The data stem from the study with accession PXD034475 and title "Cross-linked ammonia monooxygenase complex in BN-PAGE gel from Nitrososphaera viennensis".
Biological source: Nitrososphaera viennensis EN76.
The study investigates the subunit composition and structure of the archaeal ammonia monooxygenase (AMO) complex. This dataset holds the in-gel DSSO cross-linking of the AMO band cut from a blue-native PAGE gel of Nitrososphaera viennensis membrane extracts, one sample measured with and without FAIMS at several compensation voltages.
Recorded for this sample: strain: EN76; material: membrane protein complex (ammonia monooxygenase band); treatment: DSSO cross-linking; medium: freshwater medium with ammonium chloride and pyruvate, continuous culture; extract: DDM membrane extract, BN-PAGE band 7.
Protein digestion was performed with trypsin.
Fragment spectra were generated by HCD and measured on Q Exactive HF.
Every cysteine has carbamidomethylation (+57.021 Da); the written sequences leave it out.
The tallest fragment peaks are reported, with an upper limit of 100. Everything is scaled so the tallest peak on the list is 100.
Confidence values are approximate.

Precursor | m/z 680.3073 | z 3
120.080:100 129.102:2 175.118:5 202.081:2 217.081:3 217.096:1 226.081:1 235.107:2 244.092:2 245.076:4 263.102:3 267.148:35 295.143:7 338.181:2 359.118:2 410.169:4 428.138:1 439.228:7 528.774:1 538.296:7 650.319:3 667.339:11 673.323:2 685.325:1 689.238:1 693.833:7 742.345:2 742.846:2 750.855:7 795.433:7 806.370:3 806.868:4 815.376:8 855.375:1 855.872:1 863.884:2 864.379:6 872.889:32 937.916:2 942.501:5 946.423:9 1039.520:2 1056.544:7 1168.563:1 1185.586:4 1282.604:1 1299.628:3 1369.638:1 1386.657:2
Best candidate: FFDENSNENFKEVTYR
Posterior probability: 99%
Could also be: -
Theoretical neutral mass: 2037.9068 Da; Intensity explained: 97%; Backbone bonds with an ion: 15 of 15; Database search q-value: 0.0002; Neutral mass: 2037.900 Da
Fragment ions: [(120.080, "immonium F"), (267.148, "a2"), (872.889, "y14(2+)"), (667.339, "y5"), (946.423, "y15(2+)"), (815.376, "y13(2+)"), (750.855, "y12(2+)"), (439.228, "y3"), (795.433, "y6"), (1056.544, "y8"), (538.296, "y4"), (295.143, "b2"), (693.833, "y11(2+)"), (864.379, "y14-NH3(2+)"), (942.501, "y7"), (175.118, "y1"), (245.076, "int(DE)"), (1185.586, "y9"), (806.868, "y13-NH3(2+)"), (410.169, "b3"), (1299.628, "y10"), (263.102, "int(FD)"), (650.319, "y10(2+)"), (806.370, "y13-H2O(2+)"), (217.081, "int(DE-CO)"), (863.884, "y14-H2O(2+)"), (1386.657, "y11"), (338.181, "y2"), (202.081, "int(NS)"), (359.118, "int(DEN)"), (742.846, "y12-NH3(2+) iso1"), (742.345, "y12-NH3(2+)"), (1039.520, "y8-NH3"), (937.916, "y15-NH3(2+)"), (244.092, "int(EN)"), (235.107, "int(FD-CO)"), (1168.563, "y9-NH3"), (226.081, "int(EN-H2O)"), (528.774, "y8(2+)"), (1282.604, "y10-NH3"), (1369.638, "y11-NH3"), (685.325, "y11-NH3(2+)")]